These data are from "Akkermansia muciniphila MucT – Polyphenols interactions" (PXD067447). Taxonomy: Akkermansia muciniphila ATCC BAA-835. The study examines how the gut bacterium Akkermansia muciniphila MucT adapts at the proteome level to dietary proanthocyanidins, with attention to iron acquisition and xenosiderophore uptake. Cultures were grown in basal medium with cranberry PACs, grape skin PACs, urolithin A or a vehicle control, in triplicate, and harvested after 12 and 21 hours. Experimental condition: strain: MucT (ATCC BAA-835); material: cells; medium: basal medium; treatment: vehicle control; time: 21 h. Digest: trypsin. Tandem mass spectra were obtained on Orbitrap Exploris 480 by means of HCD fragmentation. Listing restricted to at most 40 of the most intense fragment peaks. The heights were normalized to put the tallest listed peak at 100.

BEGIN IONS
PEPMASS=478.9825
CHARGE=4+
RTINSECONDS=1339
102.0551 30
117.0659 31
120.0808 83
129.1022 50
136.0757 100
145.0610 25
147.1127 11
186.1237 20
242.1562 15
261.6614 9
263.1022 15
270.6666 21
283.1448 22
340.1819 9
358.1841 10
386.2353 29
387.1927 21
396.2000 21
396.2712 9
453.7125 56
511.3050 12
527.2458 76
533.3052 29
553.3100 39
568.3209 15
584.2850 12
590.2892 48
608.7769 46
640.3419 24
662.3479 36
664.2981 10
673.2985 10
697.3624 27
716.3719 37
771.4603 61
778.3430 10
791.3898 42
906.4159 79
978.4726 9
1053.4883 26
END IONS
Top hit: GSGRPLEYFDEETREK, near certain, 99%
Modifications: none; Molecular formula: C82H125N23O30; Theoretical neutral mass: 1911.8963 Da; Error: +2.4 ppm; Backbone bonds with an ion: 10 of 15
What each peak is:
102.0551	imm E
117.0659	a2
120.0808	imm F
129.1022	y1-H2O
136.0757	imm Y
145.0610	b2
147.1127	y1
263.1022	internal-FD
340.1819	b7-H2O++
358.1841	b4
387.1927	y6-H2O++
396.2000	y6++
453.7125	y7++
527.2458	y8++
533.3052	y4
568.3209	b6
590.2892	y14+++
608.7769	y9++
662.3479	y5
664.2981	y10-H2O++
673.2985	y10++
697.3624	b7
791.3898	y6
906.4159	y7
1053.4883	y8